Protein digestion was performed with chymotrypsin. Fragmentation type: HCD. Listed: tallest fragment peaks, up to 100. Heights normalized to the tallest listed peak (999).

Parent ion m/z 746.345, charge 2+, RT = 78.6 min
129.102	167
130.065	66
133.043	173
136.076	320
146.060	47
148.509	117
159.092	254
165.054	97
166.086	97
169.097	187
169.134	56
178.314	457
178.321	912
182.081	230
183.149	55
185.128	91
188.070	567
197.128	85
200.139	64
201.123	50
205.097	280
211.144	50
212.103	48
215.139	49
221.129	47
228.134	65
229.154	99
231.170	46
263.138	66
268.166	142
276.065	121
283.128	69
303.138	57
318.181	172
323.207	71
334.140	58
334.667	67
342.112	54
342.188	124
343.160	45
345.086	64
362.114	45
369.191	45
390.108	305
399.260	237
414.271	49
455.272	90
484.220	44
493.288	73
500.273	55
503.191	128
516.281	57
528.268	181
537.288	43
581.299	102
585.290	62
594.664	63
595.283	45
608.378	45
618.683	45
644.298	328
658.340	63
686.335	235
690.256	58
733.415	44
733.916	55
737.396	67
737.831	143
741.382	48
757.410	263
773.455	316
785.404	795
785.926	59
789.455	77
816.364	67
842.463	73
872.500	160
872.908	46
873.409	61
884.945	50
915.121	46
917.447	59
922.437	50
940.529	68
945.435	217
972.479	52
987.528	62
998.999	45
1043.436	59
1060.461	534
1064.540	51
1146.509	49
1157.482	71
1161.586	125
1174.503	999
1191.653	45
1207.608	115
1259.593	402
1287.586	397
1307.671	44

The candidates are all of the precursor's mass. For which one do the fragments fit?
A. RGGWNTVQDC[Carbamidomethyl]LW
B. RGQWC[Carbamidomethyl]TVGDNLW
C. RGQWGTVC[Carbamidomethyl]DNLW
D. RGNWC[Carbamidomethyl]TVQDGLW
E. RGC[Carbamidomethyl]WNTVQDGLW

C, sequence RGQWGTVC[Carbamidomethyl]DNLW.

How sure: 99%
Fragment ions: 133.043 = Imm-C(cam), 159.092 = Imm-W, 205.097 = y1, 318.181 = y2, 334.667 = b6-H2O^2+, 342.188 = b3, 343.160 = DNL internal, 390.108 = C[Carbamidomethyl]DN internal, 500.273 = a4, 503.191 = C[Carbamidomethyl]DNL internal, 528.268 = b4, 585.290 = b5, 644.298 = b11^2+, 658.340 = a6, 686.335 = b6, 690.256 = y5-NH3, 737.831 = precursor-NH3^2+, 757.410 = a7, 785.404 = b7, 945.435 = b8, 1043.436 = b9-NH3, 1060.461 = b9, 1146.509 = a10, 1157.482 = b10-NH3, 1174.503 = b10, 1259.593 = a11, 1287.586 = b11